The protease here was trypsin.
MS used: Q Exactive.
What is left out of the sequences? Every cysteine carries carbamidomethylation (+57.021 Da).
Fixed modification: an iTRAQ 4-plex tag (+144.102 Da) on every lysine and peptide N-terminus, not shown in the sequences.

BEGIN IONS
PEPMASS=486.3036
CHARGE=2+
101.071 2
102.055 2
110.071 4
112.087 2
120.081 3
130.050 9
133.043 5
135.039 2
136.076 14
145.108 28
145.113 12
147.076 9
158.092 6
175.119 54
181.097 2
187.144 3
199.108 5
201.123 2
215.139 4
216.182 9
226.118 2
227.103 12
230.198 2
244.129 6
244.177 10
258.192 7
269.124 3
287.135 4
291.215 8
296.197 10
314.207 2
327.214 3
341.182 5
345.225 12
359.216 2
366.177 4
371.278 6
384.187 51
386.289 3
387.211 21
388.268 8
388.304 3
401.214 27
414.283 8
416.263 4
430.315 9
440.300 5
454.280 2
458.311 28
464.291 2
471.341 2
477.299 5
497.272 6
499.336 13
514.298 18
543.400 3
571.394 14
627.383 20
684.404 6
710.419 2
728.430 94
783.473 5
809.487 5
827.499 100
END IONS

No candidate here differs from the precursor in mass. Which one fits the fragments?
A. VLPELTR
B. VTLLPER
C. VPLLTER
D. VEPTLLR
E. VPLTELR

B fits best. For the b and y ions, the match counts are 3 for A, 9 for B, 3 for C, 4 for D and 4 for E.

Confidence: 0.98
Peaks accounted for: immonium E (102.055) | immonium R-NH3 (112.087) | tag ion (145.108) | y1-NH3+ (158.092) | y1+ (175.119) | internal-TL-CO (187.144) | internal-PE-CO (199.108) | internal-TL (215.139) | a1+ (216.182) | internal-PE (227.103) | b1+ (244.177) | y2-NH3+ (287.135) | b2-H2O+ (327.214) | b2+ (345.225) | y3-NH3+ (384.187) | y3+ (401.214) | a3+ (430.315) | b3-H2O+ (440.300) | b3+ (458.311) | precursor-H2O++ (477.299) | y4-NH3+ (497.272) | y4+ (514.298) | a4+ (543.400) | b4+ (571.394) | y5+ (627.383) | y6-H2O+ (710.419) | y6+ (728.430)